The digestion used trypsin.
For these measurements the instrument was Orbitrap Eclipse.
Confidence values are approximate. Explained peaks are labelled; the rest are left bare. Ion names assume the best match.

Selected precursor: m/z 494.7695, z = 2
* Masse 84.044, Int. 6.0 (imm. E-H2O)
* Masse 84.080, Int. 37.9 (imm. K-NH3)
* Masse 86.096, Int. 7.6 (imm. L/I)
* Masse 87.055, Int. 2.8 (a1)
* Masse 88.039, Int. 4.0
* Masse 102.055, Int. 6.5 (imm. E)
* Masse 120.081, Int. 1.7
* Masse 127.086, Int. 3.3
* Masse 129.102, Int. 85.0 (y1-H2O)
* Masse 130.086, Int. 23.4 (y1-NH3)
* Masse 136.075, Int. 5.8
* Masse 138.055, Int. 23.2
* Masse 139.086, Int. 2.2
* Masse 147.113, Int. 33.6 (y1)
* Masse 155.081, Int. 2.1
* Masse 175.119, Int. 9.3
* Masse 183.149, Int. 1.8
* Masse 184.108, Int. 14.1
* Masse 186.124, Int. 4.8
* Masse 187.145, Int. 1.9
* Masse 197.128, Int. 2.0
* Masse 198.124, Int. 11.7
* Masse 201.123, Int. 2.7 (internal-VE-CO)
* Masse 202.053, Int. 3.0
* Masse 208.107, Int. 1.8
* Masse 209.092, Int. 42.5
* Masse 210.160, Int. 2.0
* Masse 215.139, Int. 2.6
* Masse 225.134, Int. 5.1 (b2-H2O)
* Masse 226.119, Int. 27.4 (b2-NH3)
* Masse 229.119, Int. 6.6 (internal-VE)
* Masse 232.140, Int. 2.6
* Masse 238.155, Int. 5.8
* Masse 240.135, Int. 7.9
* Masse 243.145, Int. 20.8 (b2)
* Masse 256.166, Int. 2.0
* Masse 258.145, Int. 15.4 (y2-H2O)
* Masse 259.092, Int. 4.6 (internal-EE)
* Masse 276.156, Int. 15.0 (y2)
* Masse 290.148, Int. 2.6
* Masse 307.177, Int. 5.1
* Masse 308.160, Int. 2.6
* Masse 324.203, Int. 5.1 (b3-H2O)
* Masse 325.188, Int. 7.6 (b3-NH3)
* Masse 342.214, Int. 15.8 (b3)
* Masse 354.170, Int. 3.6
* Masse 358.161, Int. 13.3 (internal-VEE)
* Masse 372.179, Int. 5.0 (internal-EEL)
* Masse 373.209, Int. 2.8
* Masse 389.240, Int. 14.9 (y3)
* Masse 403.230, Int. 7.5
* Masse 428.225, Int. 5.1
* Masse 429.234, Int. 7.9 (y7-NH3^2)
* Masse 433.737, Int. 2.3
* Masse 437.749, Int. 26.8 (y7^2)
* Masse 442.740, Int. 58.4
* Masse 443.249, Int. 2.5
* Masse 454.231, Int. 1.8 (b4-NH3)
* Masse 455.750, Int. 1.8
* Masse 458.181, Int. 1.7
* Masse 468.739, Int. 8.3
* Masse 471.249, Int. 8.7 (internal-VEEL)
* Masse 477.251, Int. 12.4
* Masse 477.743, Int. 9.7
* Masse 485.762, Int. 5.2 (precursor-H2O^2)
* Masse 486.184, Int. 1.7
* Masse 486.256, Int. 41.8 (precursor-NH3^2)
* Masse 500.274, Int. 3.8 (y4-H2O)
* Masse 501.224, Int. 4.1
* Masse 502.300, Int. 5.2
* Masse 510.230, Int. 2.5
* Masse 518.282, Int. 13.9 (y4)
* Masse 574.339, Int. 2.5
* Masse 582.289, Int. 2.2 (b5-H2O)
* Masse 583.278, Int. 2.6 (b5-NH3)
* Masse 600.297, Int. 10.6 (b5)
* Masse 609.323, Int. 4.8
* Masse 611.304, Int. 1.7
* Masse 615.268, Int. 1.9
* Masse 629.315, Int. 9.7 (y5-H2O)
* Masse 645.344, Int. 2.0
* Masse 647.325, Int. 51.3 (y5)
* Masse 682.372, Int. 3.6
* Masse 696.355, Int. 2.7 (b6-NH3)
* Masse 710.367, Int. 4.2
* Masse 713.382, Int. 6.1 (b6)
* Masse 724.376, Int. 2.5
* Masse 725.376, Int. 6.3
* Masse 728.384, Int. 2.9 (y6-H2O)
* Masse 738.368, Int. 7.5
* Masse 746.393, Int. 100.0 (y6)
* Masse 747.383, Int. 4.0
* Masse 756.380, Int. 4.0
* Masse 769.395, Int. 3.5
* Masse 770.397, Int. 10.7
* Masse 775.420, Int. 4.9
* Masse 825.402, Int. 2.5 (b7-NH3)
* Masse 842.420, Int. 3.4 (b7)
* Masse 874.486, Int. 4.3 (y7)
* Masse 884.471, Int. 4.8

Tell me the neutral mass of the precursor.
987.524 Da, calculated as (m/z − 1.00728) × 2.

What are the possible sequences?
NKVEELEK
Assignment confidence: almost certain
Runners-up: none close

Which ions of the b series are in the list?
b2, b3, b5, b6 and b7.

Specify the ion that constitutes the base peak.
The ion at m/z 746.393 is y6, corresponding to the last 6 residues (VEELEK), charge 1+.

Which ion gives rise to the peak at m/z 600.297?
m/z 600.297 is due to b5, that is, the first 5 residues (NKVEE), charge 1+.

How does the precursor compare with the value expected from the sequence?
Taking 494.7691 as the calculated m/z, the error equals +0.8 ppm.